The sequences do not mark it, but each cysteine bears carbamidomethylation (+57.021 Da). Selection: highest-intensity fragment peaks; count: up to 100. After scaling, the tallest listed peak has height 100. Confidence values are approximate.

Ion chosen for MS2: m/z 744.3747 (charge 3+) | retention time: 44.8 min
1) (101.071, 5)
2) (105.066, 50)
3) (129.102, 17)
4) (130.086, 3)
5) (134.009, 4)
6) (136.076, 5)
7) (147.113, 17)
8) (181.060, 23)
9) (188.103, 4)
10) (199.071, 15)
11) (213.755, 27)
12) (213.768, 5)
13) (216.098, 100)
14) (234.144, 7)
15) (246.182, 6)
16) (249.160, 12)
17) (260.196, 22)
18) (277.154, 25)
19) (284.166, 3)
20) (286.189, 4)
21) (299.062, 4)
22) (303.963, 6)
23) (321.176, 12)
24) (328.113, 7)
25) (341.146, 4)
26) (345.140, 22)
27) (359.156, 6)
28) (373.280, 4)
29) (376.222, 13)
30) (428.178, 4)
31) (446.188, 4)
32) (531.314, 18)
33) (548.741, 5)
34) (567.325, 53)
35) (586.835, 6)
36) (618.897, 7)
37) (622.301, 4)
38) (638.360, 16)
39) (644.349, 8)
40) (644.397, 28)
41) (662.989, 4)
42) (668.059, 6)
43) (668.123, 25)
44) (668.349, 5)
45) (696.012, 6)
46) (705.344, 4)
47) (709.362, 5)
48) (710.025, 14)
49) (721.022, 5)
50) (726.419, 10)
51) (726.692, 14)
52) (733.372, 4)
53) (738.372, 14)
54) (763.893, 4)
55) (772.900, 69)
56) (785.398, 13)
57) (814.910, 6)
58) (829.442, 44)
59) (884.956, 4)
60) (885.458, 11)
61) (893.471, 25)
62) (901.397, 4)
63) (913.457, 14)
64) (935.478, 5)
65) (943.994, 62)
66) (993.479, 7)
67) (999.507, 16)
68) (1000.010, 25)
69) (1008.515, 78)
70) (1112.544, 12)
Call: SQETQLGAEDRKEDLPLSSK
Reliability: high, 99%
Calculated monoisotopic mass: 2230.1077 Da | Precursor error: -2.4 ppm | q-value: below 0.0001 | Protein: Endonuclease 8-like 1 (Neil1, Q8K4Q6) | Residues: 300-319 | Protein's organism: Mus musculus | Observed mass: 2230.102 Da | Stretches of unproven order: S1-Q2, G7-E9, R11-D14, P16-L17
Labelled peaks: 101.071 is immonium Q | 129.102 is y1-H2O | 130.086 is y1-NH3 | 147.113 is y1 | 188.103 is a2 | 199.071 is b2-NH3 | 216.098 is b2 | 234.144 is y2 | 321.176 is y3 | 328.113 is b3-NH3 | 341.146 is internal QET-H2O | 345.140 is b3 | 359.156 is internal QET | 428.178 is b4-H2O | 446.188 is b4 | 531.314 is y5 | 586.835 is y10^2 | 644.349 is y11^2 | 644.397 is y6 | 738.372 is parent-H2O^3 | 763.893 is y14-H2O^2 | 772.900 is y14^2 | 829.442 is y15^2 | 884.956 is y16-NH3^2 | 893.471 is y16^2 | 935.478 is y17-NH3^2 | 943.994 is y17^2 | 1000.010 is y18-NH3^2 | 1008.515 is y18^2

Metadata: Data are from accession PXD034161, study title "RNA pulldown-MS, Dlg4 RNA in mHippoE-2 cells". Sample source (organism): Mus musculus. Conditions of this sample: strain: mHippoE-2; material: hippocampal cell line lysate; extract: RNA pulldown, streptavidin-agarose, biotin elution. Proteins were digested with trypsin. Source instrument: Q Exactive HF.